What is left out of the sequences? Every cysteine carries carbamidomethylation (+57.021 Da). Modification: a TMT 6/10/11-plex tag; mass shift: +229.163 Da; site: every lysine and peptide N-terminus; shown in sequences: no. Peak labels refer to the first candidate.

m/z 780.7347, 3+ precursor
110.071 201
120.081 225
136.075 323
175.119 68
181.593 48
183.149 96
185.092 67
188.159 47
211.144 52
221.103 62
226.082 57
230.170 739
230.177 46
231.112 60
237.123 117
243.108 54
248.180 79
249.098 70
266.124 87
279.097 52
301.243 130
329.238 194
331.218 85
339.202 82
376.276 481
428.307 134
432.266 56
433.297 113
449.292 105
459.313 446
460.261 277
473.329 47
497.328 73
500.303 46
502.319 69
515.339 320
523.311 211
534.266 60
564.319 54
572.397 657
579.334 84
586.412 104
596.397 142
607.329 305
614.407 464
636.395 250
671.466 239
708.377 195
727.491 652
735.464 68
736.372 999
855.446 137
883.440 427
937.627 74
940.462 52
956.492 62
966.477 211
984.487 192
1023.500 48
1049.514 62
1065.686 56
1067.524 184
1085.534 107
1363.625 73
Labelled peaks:
immonium F	120.081
immonium Y	136.075
intact tag	230.170
int NQ	243.108
int YD	279.097
b1	331.218
y1	376.276
y5++	432.266
y2-CH4SO	459.313
b2	460.261
y2	523.311
y3-CH4SO	572.397
a3	579.334
b3	607.329
y3	636.395
y4-CH4SO	671.466
a4	708.377
y4	735.464
b4	736.372
a5	855.446
b5	883.440
a6	956.492
b6-H2O	966.477
b6	984.487
b7-H2O	1067.524
b7	1085.534
b9	1363.625
ID: TEFEFTTYDNQVLM[Oxidation]K [99%]
Modifications: oxidation on M14 | Precursor error: +2.6 ppm | Bonds covered: 13 of 14 | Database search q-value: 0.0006 | Precursor neutral mass: 2339.182 Da

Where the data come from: The sample was prepared from Sus scrofa domesticus. Recorded for this sample: material: lung tissue; tmt mix: control and hydrogen sulfide inhalation lung samples; fraction: fraction 4. The enzyme used for digestion was trypsin. Instrument and fragmentation method: Orbitrap Fusion Lumos, HCD.